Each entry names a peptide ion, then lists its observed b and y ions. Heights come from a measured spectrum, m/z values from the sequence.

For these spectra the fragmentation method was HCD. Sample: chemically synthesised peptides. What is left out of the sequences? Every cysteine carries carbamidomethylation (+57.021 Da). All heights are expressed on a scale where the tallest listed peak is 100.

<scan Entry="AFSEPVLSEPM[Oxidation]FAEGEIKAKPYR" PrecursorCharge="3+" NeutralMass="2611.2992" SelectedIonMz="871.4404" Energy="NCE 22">
<mass>219.113 306.145 435.187 631.309 744.393 826.927 831.425 891.448 934.964 960.467 991.506 1041.040 1089.567 1154.088 1197.604</mass>
<intensity>11 5 19 5 11 22 3 11 41 3 19 5 100 5 14</intensity>
<label>"b2" "b3" "b4" "b6" "b7" "y14++" "b8" "y15++" "y16++" "b9" "y17++" "y18++" "y19++" "y20++" "y21++"</label>
</scan>

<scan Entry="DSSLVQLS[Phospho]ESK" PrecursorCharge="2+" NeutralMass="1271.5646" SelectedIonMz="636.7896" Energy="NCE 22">
<mass>203.066 290.098 403.182 502.251 530.186 535.760 630.309 643.270 743.393 771.328 870.397 983.481 1070.513</mass>
<intensity>9 14 35 44 48 25 14 42 18 33 100 24 23</intensity>
<label>"b2" "b3" "b4" "b5" "y4" "y9++" "b6" "y5" "b7" "y6" "y7" "y8" "y9"</label>
</scan>

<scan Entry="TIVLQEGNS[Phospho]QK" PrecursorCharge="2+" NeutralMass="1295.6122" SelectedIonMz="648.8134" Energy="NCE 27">
<mass>147.113 215.139 314.207 427.292 435.671 541.748 613.234 742.277 870.335 983.419 1082.488</mass>
<intensity>5 100 65 8 7 15 22 28 15 68 75</intensity>
<label>"y1" "b2" "b3" "b4" "y7++" "y9++" "y5" "y6" "y7" "y8" "y9"</label>
</scan>

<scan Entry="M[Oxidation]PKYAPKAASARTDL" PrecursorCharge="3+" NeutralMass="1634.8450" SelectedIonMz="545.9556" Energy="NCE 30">
<mass>132.102 245.095 352.675 373.190 416.723 452.241 487.760 504.278 515.288 531.276 575.315 607.291 632.338 662.347 696.386 704.344 733.384 744.912 804.421 832.439 932.516 1029.569</mass>
<intensity>13 9 10 5 36 39 22 5 31 8 25 47 42 72 23 6 80 15 100 7 8 6</intensity>
<label>"y1" "b2" "b6++" "b3" "b7++" "b8++" "b9++" "y4" "y10++" "b10++" "y5" "b5" "y12++" "y6" "y13++" "b6" "y7" "y14++" "y8" "b7" "y9" "y10"</label>
</scan>

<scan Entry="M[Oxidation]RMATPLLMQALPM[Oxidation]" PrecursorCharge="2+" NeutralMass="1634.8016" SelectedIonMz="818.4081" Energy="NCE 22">
<mass>166.053 263.106 376.190 447.227 465.749 506.221 531.269 575.286 595.298 607.269 630.817 687.359 706.326 735.885 817.406 930.490 1029.547 1061.530 1189.589 1260.626 1373.710</mass>
<intensity>5 100 9 3 3 2 3 3 11 6 47 15 3 2 2 6 3 6 3 6 56</intensity>
<label>"y1" "y2" "y3" "y4" "b8++" "b4" "b9++" "y5" "b10++" "b5" "b11++" "b12++" "y6" "b13++" "b7" "b8" "y9" "b9" "b10" "b11" "b12"</label>
</scan>

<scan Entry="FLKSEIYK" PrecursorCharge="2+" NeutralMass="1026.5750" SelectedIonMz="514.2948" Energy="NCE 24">
<mass>147.113 261.160 310.176 384.219 389.255 423.260 440.761 476.287 552.303 605.329 639.335 718.413 767.430 880.514 881.477</mass>
<intensity>23 33 16 43 3 7 30 2 4 6 43 12 100 11 12</intensity>
<label>"y1" "b2" "y2" "y6++" "b3" "y3" "y7++" "b4" "y4" "b5" "y5" "b6" "y6" "y7" "b7"</label>
</scan>

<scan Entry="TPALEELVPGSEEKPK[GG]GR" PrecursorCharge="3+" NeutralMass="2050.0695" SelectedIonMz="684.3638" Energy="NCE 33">
<mass>175.119 199.108 232.140 270.145 286.169 350.217 383.229 474.278 512.271 522.775 551.286 571.331 599.812 641.314 649.347 699.426 705.889 754.398 770.410 828.469 834.931 853.467 891.473 926.992 957.511 1044.543 1101.565 1198.617 1297.686 1410.770</mass>
<intensity>3 16 2 22 1 2 6 2 5 5 6 39 100 9 16 14 3 8 5 8 8 3 6 4 4 3 8 69 4 2</intensity>
<label>"y1" "b2" "y2" "b3" "y4++" "y5++" "b4" "y3" "b5" "y8++" "y9++" "y4" "y10++" "b6" "y11++" "y5" "y12++" "b7" "y13++" "y6" "y14++" "b8" "y15++" "y16++" "y7" "y8" "y9" "y10" "y11" "y12"</label>
</scan>

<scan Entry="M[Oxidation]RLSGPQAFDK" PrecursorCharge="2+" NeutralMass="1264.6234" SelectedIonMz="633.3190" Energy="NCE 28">
<mass>147.113 262.140 304.144 393.700 409.208 429.219 480.245 502.753 504.260 560.266 561.281 705.357 762.378 786.393 849.410 857.430 962.494 1004.498 1119.525</mass>
<intensity>79 100 6 39 63 62 54 4 21 10 23 13 14 49 15 73 25 68 83</intensity>
<label>"y1" "y2" "b2" "b7++" "y3" "b8++" "y4" "b9++" "b4" "b10++" "b5" "y6" "y7" "b7" "y8" "b8" "y9" "b9" "b10"</label>
</scan>